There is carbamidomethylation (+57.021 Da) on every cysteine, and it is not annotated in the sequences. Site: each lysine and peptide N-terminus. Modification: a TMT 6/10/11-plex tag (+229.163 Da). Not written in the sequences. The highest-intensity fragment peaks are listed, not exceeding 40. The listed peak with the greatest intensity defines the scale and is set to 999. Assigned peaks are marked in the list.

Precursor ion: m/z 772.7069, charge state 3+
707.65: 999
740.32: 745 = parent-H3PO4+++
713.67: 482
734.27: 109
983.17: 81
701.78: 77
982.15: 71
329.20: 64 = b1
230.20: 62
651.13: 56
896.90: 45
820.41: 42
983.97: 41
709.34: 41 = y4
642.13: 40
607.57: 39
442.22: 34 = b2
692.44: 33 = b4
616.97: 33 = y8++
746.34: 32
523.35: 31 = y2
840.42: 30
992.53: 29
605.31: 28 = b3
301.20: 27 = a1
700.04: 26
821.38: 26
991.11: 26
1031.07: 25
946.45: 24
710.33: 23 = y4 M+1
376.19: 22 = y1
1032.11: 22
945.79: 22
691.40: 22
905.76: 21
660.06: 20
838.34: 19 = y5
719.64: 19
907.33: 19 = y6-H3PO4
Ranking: {"VIYSQPS(ph)ARS(ph)EGEFK": 0.85, "VIYS(ph)QPSARS(ph)EGEFK": 0.10}
Same sequence; the site is what is uncertain.
PTMs: phosphorylation on S7 and phosphorylation on S10 | Explained intensity: 31% | Backbone bonds with an ion: 9 of 14 | Source protein: Junctional adhesion molecule A (F11R, Q9Y624) | Protein positions: 278-292 | Protein's organism: Homo sapiens

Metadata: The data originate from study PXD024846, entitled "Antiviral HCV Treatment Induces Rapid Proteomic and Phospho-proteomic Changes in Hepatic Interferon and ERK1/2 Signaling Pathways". The analysed material came from Homo sapiens. Sample details: material: liver biopsy; clinical group: chronic hepatitis C virus infection; treatment: before and after direct-acting antiviral therapy mixed in TMT plex. Instrument = Orbitrap Fusion. Fragments were measured at unit resolution, so match them within 0.5 m/z.